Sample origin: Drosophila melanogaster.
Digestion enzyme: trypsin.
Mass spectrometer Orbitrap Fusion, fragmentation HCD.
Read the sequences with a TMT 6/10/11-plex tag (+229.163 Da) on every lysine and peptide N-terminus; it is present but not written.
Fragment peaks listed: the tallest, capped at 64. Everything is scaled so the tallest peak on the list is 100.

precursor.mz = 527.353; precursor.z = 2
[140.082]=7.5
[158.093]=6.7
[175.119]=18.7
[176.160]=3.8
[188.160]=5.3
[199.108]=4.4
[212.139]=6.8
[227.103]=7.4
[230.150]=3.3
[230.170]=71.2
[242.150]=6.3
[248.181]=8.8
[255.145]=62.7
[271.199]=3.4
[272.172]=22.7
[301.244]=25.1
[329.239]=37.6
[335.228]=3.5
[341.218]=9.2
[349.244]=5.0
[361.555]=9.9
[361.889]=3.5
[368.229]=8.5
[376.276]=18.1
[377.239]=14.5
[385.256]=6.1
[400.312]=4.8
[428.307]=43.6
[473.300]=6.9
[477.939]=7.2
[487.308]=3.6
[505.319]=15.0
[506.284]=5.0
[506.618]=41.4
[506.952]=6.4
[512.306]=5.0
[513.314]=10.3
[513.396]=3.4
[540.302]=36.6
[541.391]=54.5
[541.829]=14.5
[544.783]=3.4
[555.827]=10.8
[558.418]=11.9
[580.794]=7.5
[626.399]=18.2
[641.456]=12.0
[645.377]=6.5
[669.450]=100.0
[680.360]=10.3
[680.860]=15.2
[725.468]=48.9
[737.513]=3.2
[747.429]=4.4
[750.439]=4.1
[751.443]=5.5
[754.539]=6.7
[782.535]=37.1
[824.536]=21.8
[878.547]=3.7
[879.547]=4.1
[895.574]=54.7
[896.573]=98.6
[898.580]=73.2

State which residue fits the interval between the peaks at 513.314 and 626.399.
Observed 113.085, residue mass 113.084, matched to leucine or isoleucine (L/I).

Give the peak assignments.
y1-NH3 (158.093) | y1 (175.119) | intact tag (230.170) | int LQ (242.150) | y2-NH3 (255.145) | y2 (272.172) | a1 (301.244) | b1 (329.239) | int VLQ (341.218) | y3-NH3 (368.229) | y3 (385.256) | a2 (400.312) | b2 (428.307) | y4 (513.314) | a3 (513.396) | b3 (541.391) | y5 (626.399) | a4 (641.456) | b4 (669.450) | y6 (725.468) | a5 (754.539) | b5 (782.535)

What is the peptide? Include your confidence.
#1 VVLQLPR [0.99]

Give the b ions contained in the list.
b1, b2, b3, b4 and b5.

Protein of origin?
Elongator complex protein 1 (Elp1, Q9VGK7), residues 642 to 648; it is shared, with other genes numbering 1.

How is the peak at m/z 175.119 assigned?
Peak m/z 175.119 -> y1: the last residue (R), charge 1+.